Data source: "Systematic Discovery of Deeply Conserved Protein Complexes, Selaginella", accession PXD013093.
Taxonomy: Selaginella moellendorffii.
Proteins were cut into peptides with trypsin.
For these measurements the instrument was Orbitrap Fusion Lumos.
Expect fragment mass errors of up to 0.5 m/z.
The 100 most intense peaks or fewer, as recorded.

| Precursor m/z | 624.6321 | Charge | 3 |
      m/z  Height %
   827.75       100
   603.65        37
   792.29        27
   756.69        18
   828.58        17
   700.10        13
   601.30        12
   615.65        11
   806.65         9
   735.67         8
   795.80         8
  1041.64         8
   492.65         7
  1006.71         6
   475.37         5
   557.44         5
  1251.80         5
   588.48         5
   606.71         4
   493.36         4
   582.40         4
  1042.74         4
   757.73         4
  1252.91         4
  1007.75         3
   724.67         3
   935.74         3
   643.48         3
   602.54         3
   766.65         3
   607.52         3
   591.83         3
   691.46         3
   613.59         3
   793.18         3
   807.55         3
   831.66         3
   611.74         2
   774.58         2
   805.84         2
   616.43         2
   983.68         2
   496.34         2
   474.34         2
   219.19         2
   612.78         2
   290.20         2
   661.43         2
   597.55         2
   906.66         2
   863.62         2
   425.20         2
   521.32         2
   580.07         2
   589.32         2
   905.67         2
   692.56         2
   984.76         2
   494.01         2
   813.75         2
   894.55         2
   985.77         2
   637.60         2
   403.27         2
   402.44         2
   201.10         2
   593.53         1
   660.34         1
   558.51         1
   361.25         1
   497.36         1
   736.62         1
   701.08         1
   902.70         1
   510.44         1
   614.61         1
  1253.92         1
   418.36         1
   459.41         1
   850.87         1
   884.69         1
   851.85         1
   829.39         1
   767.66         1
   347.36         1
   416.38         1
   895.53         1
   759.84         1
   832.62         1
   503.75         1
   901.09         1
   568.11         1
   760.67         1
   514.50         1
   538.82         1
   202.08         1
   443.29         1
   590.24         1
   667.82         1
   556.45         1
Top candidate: AM[+15.9949]AALM[+15.9949]PIFQFYGHDK, probability 0.99
Elemental formula: C86H126N20O23S2
Mass error: -0.1 ppm
Bond coverage: 7 of 15
Order not fixed by the main ion series: A1-M2, P7-I8, F9-H14, D15-K16
Annotated peaks:
827.75: y14++
792.29: y13++
756.69: y12++
700.10: y11++ or b12-H2O++
601.30: y5-H2O or y15+++
1041.64: y8
1251.80: y10
1042.74: y8 M+1
1252.91: y10 M+1
805.84: b14++
474.34: b5
219.19: b2
290.20: b3